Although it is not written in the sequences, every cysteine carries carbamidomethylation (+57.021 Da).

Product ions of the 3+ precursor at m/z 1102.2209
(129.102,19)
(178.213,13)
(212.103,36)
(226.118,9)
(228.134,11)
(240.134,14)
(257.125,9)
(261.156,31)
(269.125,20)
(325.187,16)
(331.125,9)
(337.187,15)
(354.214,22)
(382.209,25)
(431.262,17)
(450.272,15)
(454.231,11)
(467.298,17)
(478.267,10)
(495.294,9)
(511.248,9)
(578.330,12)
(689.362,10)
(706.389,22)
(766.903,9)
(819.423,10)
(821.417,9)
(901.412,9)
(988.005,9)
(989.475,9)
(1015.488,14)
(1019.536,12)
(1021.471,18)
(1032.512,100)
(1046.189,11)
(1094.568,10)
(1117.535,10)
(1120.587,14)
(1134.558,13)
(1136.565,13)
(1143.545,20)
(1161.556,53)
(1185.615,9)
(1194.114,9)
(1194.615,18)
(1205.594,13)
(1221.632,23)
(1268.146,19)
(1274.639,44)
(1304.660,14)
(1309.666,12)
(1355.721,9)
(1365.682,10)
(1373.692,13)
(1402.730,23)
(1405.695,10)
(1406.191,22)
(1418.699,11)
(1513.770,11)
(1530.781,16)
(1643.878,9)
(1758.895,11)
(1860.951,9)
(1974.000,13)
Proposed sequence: IGPNIEM(+15.99)FAQTINTDIQKIEPNDQFGINK (confidence 0.99)
Mods: oxidation on M7
Chemical formula: C145H230N38O48S
Theoretical neutral mass: 3303.6445 Da
Intensity explained: 70%
Bond coverage: 19 of 28
Measured neutral mass: 3303.641 Da
Peaks accounted for:
m/z 1032.512: y9
m/z 1161.556: y10
m/z 1274.639: y11
m/z 212.103: int PN
m/z 261.156: y2
m/z 382.209: b4
m/z 1402.730: y12
m/z 706.389: y6
m/z 354.214: a4
m/z 1406.191: y24²⁺ 13C
m/z 269.125: int GPN
m/z 1143.545: y10-H2O
m/z 129.102: y1-H2O
m/z 1194.615: y21²⁺ 13C
m/z 467.298: a5
m/z 431.262: y4
m/z 1530.781: y13
m/z 325.187: int PNI
m/z 1015.488: y9-NH3
m/z 1974.000: y17
m/z 1373.692: y24-CH4SO²⁺
m/z 578.330: y5
m/z 454.231: int PNIE
m/z 228.134: int NI
m/z 1758.895: y15
m/z 1513.770: y13-NH3
m/z 1117.535: b10
m/z 1405.695: y24²⁺
m/z 478.267: b5-NH3
m/z 1094.568: y19²⁺
m/z 689.362: y6-NH3
m/z 821.417: y7
m/z 1643.878: y14
m/z 331.125: int NTD
m/z 1194.114: y21²⁺
m/z 1185.615: b21²⁺
m/z 495.294: b5
m/z 989.475: b9
m/z 901.412: b8-NH3

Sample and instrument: This one is from Borreliella burgdorferi. Experimental condition: run type: fraction series; strain: B31-5A4; extract: total proteome, high pH reversed-phase fractionation; fraction: fraction 7.